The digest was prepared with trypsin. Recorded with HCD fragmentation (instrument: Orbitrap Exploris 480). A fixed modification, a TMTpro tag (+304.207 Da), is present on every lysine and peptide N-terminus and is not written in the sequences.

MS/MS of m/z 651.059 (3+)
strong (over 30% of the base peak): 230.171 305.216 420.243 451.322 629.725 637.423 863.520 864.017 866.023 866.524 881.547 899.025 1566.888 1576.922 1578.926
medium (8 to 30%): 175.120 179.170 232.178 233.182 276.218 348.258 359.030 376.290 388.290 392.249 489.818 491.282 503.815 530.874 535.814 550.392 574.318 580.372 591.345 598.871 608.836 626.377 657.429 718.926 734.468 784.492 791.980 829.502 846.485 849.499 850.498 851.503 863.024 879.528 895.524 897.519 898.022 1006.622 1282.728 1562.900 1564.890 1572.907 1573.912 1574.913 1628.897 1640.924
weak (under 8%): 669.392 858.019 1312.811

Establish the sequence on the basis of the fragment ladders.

Charge 3+ and m/z 651.059 put the neutral mass of the precursor at 1950.155 Da.

y series, read from the C-terminus, beginning at water plus a proton (19.018):
y1 451.322: +432.304 = K(+304.21)
y2 550.392: +99.070 = V
y3 637.423: +87.031 = S
y4 784.492: +147.069 = F
y5 881.547: +97.055 = P
What remains between the final y ion and the whole peptide (MH+)? 1069.62 = a gap, not read here

b series read N-terminus first; origin at a proton (1.007):
b1 420.243: +419.236 = D with the terminal +304.21
b2 491.282: +71.039 = A

Between the cleavages of b 491.282 and y 881.547, by the precursor mass: 579.34 = a gap, perhaps K(+304.21) + M(+15.99)

Partial sequence: DA{579.34}PFSVK.

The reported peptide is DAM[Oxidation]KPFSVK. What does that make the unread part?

M[Oxidation]K[TMTpro] accounts for the 579.34 gap (calc. 579.338).
The peptide's calculated mass is 1950.143 Da.

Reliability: almost certain, 99%
Interpreted peaks:
intact tag: 305.216
a1+: 392.249
b1+: 420.243
y1+: 451.322
b2+: 491.282
b4++: 535.814
y2+: 550.392
b3-CH4SO+: 574.318
parent-CH4SO+++: 629.725
y3+: 637.423
y6++: 657.429
y4+: 784.492
y5+: 881.547
b4-CH4SO+: 1006.622